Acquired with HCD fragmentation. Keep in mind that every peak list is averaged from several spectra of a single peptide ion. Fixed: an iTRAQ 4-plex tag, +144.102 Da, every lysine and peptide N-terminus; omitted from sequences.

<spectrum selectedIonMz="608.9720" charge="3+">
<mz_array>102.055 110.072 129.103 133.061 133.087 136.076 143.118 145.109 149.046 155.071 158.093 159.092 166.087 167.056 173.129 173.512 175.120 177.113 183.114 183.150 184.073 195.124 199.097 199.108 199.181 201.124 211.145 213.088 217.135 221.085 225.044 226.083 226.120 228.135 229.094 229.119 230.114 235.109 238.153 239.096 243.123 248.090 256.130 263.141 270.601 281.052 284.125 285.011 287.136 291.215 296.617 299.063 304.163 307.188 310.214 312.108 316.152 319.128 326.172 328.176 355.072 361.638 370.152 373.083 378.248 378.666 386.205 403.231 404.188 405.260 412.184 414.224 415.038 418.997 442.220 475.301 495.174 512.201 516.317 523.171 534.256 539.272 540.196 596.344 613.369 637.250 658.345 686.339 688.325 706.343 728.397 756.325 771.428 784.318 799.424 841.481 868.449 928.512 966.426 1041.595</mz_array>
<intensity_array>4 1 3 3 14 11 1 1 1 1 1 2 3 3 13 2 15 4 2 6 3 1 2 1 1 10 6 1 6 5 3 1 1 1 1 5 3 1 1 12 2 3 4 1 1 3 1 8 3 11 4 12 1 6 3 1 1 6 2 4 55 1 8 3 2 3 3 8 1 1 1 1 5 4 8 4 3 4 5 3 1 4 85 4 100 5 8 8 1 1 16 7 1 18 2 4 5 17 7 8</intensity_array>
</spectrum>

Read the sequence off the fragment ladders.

The uncharged mass of the precursor at m/z 608.9720 (3+) is 1823.894 Da.

y ladder, starting at 19.018 for water plus a proton, read from the C-terminus:
y1 175.120: +156.102 = R
y2 304.163: +129.043 = E
y3 403.231: +99.068 = V
y4 516.317: +113.086 = L/I
y5 613.369: +97.052 = P
y6 728.397: +115.028 = D
y7 841.481: +113.084 = L/I
y8 928.512: +87.031 = S
y9 1041.595: +113.083 = L/I
Gap from the last y ion to MH+: 783.31 = an unassigned stretch

b ladder, starting at 1.007 for a proton, read from the N-terminus:
b1 312.108: +311.101 = S(+79.97) with the terminal +144.10
b3 540.196: +228.088 = possibly M + P, or N + N
b4 637.250: +97.054 = P
b5 784.318: +147.068 = F

Putting the steps together: S[+79.9663][228.088 Da]PFLSLDPLVER. This is not a full sequence. Any L could be I.

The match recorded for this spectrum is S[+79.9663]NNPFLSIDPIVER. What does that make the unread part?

228.088 = NN (calculated 228.086)
Calculated mass 1823.894 Da; observed 1823.894 Da.

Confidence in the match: high, 99%
Fragment ions: 102.055 immonium E, 145.109 intact tag, 158.093 y1-NH3, 173.129 int LS-CO, 175.120 y1, 183.114 int LS-H2O, 183.150 int PI-CO, 201.124 int LS, 211.145 int PI, 213.088 int DP, 229.094 int NN, 229.119 int ID, 287.136 y2-NH3, 304.163 y2, 307.188 y5++, 310.214 int PIV, 312.108 b1, 316.152 int SID, 326.172 int IDP, 328.176 b2-H3PO4, 386.205 y3-NH3, 403.231 y3, 442.220 b3-H3PO4, 512.201 a3, 516.317 y4, 523.171 b3-NH3, 539.272 b4-H3PO4, 540.196 b3, 596.344 y5-NH3, 613.369 y5, 637.250 b4, 686.339 b5-H3PO4, 728.397 y6, 756.325 a5, 784.318 b5, 799.424 b6-H3PO4, 841.481 y7, 928.512 y8, 966.426 b7-H2O, 1041.595 y9